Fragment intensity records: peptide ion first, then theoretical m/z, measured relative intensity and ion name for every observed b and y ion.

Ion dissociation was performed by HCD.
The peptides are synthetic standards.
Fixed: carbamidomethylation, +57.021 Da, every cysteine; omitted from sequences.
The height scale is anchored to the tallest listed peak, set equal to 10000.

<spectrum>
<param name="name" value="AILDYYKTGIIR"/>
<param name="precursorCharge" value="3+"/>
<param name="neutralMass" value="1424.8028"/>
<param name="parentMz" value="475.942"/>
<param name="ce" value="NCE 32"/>
<msms>
<p moz="175.119" int="2119" ion="y1"/>
<p moz="185.128" int="4055" ion="b2"/>
<p moz="280.182" int="26" ion="y5²⁺"/>
<p moz="288.203" int="701" ion="y2"/>
<p moz="298.213" int="155" ion="b3"/>
<p moz="344.229" int="1404" ion="y6²⁺"/>
<p moz="401.287" int="361" ion="y3"/>
<p moz="413.239" int="64" ion="b4"/>
<p moz="425.761" int="1852" ion="y7²⁺"/>
<p moz="458.309" int="3574" ion="y4"/>
<p moz="507.293" int="5322" ion="y8²⁺"/>
<p moz="559.356" int="10000" ion="y5"/>
<p moz="564.806" int="6255" ion="y9²⁺"/>
<p moz="621.348" int="9561" ion="y10²⁺"/>
<p moz="677.890" int="585" ion="y11²⁺"/>
<p moz="687.451" int="7363" ion="y6"/>
<p moz="850.515" int="4165" ion="y7"/>
<p moz="1013.578" int="1326" ion="y8"/>
<p moz="1128.605" int="804" ion="y9"/>
<p moz="1241.689" int="27" ion="y10"/>
</msms>
</spectrum>

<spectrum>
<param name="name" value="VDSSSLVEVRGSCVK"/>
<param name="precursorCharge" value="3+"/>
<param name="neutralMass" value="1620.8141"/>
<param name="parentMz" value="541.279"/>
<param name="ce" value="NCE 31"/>
<msms>
<p moz="147.113" int="1270" ion="y1"/>
<p moz="215.103" int="2998" ion="b2"/>
<p moz="246.181" int="638" ion="y2"/>
<p moz="302.135" int="201" ion="b3"/>
<p moz="403.221" int="345" ion="y7²⁺"/>
<p moz="406.212" int="147" ion="y3"/>
<p moz="467.742" int="255" ion="y8²⁺"/>
<p moz="517.277" int="1613" ion="y9²⁺"/>
<p moz="573.819" int="1555" ion="y10²⁺"/>
<p moz="617.335" int="3621" ion="y11²⁺"/>
<p moz="660.851" int="2512" ion="y12²⁺"/>
<p moz="688.351" int="698" ion="b7"/>
<p moz="704.367" int="10000" ion="y13²⁺"/>
<p moz="761.880" int="8037" ion="y14²⁺"/>
<p moz="805.435" int="844" ion="y7"/>
<p moz="934.477" int="1621" ion="y8"/>
<p moz="1033.546" int="1066" ion="y9"/>
</msms>
</spectrum>

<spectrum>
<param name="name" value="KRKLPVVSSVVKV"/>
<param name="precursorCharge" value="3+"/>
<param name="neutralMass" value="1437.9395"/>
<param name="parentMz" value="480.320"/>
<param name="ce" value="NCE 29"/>
<msms>
<p moz="118.086" int="1094" ion="y1"/>
<p moz="246.181" int="4109" ion="y2"/>
<p moz="263.695" int="439" ion="b4²⁺"/>
<p moz="266.179" int="51" ion="y5²⁺"/>
<p moz="285.203" int="125" ion="b2"/>
<p moz="309.695" int="202" ion="y6²⁺"/>
<p moz="312.221" int="1393" ion="b5²⁺"/>
<p moz="345.250" int="1234" ion="y3"/>
<p moz="359.229" int="265" ion="y7²⁺"/>
<p moz="361.755" int="9136" ion="b6²⁺"/>
<p moz="411.290" int="10000" ion="b7²⁺"/>
<p moz="413.298" int="275" ion="b3"/>
<p moz="444.318" int="563" ion="y4"/>
<p moz="454.806" int="1807" ion="b8²⁺"/>
<p moz="457.289" int="916" ion="y9²⁺"/>
<p moz="498.322" int="2520" ion="b9²⁺"/>
<p moz="526.382" int="1454" ion="b4"/>
<p moz="531.350" int="1674" ion="y5"/>
<p moz="547.856" int="7271" ion="b10²⁺"/>
<p moz="597.390" int="8188" ion="b11²⁺"/>
<p moz="618.382" int="5122" ion="y6"/>
<p moz="623.435" int="149" ion="b5"/>
<p moz="661.438" int="644" ion="b12²⁺"/>
<p moz="717.451" int="2849" ion="y7"/>
<p moz="722.504" int="1132" ion="b6"/>
<p moz="816.519" int="285" ion="y8"/>
<p moz="821.572" int="461" ion="b7"/>
<p moz="908.604" int="77" ion="b8"/>
<p moz="913.572" int="163" ion="y9"/>
<p moz="995.636" int="47" ion="b9"/>
<p moz="1094.704" int="269" ion="b10"/>
<p moz="1193.773" int="171" ion="b11"/>
</msms>
</spectrum>